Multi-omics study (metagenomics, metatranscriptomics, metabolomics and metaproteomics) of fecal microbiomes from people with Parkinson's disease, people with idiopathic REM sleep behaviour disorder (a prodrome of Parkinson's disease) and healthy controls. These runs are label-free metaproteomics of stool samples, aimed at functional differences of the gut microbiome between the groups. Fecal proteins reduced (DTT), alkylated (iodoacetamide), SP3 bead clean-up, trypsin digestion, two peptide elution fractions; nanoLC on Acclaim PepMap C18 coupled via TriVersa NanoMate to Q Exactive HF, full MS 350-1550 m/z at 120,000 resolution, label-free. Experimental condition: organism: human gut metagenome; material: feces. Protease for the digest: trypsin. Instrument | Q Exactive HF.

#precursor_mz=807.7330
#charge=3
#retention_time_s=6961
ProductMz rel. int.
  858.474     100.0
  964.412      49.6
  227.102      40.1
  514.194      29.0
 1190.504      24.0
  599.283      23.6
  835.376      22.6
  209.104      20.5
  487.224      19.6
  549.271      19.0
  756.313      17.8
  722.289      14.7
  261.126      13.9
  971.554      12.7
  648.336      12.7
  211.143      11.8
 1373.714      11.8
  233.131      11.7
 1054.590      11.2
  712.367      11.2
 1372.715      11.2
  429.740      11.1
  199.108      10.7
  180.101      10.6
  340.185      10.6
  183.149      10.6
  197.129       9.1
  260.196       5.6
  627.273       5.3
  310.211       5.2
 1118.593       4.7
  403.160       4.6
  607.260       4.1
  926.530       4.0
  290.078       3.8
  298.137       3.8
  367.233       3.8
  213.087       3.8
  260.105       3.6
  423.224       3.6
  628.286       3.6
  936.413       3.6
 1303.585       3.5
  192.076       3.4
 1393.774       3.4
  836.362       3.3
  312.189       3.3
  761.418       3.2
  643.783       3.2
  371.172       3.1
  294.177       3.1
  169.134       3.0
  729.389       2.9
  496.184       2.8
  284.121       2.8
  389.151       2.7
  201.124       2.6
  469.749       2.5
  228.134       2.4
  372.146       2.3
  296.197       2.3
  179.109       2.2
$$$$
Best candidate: AHPDWDIEPEIM(+15.99)IPLVC(+57.02)EIK - 99%
Elemental formula: C109H169N25O33S2
Monoisotopic mass: 2420.1756 Da
Precursor mass error: +0.6 ppm
Backbone bonds with an ion: 13 of 19
Precursor neutral mass: 2420.177 Da
Matched peaks:
m/z 183.149: internal IP-CO
m/z 199.108: internal EP-CO
m/z 209.104: b2
m/z 211.143: internal IP
m/z 213.087: internal PD
m/z 227.102: internal EP
m/z 233.131: internal IM(+15.99)-CO
m/z 260.105: internal VC(+57.02)
m/z 260.196: y2
m/z 261.126: internal IM(+15.99)
m/z 290.078: internal C(+57.02)E
m/z 310.211: internal PLV
m/z 340.185: internal IEP
m/z 389.151: internal VC(+57.02)E
m/z 403.160: internal C(+57.02)EI
m/z 429.740: y7++
m/z 487.224: internal PEIM(+15.99)
m/z 514.194: internal PDWD
m/z 549.271: y4
m/z 599.283: internal PLVC(+57.02)E
m/z 607.260: b5
m/z 627.273: internal PDWDI
m/z 648.336: y5
m/z 712.367: internal PLVC(+57.02)EI
m/z 722.289: b6
m/z 729.389: y12++
m/z 756.313: internal PDWDIE
m/z 761.418: y6
m/z 835.376: b7
m/z 858.474: y7
m/z 936.413: a8
m/z 964.412: b8
m/z 971.554: y8
m/z 1054.590: y9-CH4SO
m/z 1118.593: y9
m/z 1190.504: b10
m/z 1303.585: b11
m/z 1393.774: y12-CH4SO